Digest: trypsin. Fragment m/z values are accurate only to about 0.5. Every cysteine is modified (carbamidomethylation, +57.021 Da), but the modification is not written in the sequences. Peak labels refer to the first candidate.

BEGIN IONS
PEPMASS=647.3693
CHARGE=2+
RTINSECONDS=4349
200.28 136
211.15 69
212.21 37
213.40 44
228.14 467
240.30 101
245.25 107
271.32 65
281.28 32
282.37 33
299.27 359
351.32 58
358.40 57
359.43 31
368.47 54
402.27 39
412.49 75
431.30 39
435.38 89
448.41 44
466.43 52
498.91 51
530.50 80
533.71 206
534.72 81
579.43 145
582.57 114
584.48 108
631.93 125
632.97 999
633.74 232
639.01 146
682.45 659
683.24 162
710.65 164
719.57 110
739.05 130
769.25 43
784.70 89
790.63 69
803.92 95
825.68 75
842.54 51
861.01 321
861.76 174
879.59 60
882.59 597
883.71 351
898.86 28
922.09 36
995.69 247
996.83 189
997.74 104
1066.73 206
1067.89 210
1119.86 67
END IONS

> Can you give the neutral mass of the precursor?
1292.724 Da [(m/z − 1.00728) × 2].

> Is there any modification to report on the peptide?
Nope.

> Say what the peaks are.
435.38 is y3; 582.57 is y4; 710.65 is y5; 825.68 is y6; 882.59 is y7; 995.69 is y8; 1066.73 is y9; 228.14 is b2; 299.27 is b3; 412.49 is b4; 584.48 is b6; 1119.86 is b10; 211.15 is b2-NH3; 281.28 is b3-H2O; 282.37 is b3-NH3; 842.54 is b8-NH3; 200.28 is a2; 883.71 is y7 iso1; 996.83 is y8 iso1

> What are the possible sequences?
NLALGDKFFLR (0.99)

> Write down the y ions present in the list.
y3, y4, y5, y6, y7, y8 and y9.

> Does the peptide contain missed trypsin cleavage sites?
Number missed: 1, directly after K7.

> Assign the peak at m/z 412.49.
You are looking at b4 at m/z 412.49, which corresponds to the first 4 residues (NLAL), charge 1+.